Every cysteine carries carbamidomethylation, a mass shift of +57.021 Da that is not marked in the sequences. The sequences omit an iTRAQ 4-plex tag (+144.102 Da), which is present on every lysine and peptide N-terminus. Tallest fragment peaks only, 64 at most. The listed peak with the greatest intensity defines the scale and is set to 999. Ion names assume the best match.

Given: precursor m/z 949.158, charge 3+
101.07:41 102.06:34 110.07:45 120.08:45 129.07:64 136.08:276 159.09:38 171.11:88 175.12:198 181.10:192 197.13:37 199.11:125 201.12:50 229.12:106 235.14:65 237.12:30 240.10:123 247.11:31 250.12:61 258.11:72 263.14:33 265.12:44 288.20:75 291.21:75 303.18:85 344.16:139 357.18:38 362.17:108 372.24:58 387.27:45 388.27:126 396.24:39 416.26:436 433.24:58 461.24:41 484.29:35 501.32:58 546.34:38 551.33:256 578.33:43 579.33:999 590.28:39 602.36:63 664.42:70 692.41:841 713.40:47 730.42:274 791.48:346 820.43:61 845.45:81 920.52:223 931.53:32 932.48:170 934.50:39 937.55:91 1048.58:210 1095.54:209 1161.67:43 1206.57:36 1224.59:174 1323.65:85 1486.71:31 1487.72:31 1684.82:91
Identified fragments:
175.12,y(1)
288.20,y(2)
387.27,y(3)
501.32,y(4)
602.36,y(5)
730.42,y(6)
845.45,y(7)
932.48,y(8)
1095.54,y(9)
1224.59,y(10)
1323.65,y(11)
1486.71,y(12)
1684.82,y(14)
303.18,b(2)
416.26,b(3)
579.33,b(4)
692.41,b(5)
791.48,b(6)
920.52,b(7)
1048.58,b(8)
1161.67,b(9)
484.29,y(4)-NH3
713.40,y(6)-NH3
1206.57,y(10)-H2O
388.27,a(3)
551.33,a(4)
664.42,a(5)
171.11,internal-PT-CO
181.10,internal-PT-H2O
199.11,internal-PT
201.12,internal-VE-CO
229.12,internal-VE
235.14,internal-YV-CO
237.12,internal-TY-CO
240.10,internal-EQ-H2O
247.11,internal-TY-H2O
258.11,internal-EQ
263.14,internal-YV
265.12,internal-TY
344.16,internal-PTY-H2O
357.18,internal-VEQ
362.17,internal-PTY
461.24,internal-PTYV
590.28,internal-PTYVE
101.07,Imm-Q
102.06,Imm-E
136.08,Imm-Y
1487.72,y(12) M+1
Interpretation: GTLYIVEQIPTYVEYSDQTNVLR
Certainty: near certain, 99%
Elemental formula: C126[13C]3H201N30[15N]O41 | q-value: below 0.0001 | Protein: Phospholipase B-like 1 (Plbd1, Q8VCI0) | Species: Mus musculus | Residues whose order the peaks leave open: G1-T2, P10-T11

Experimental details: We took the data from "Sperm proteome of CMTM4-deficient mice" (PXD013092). The sample derives from Mus musculus. Cleaved with trypsin. What were the spectra measured on? Q Exactive.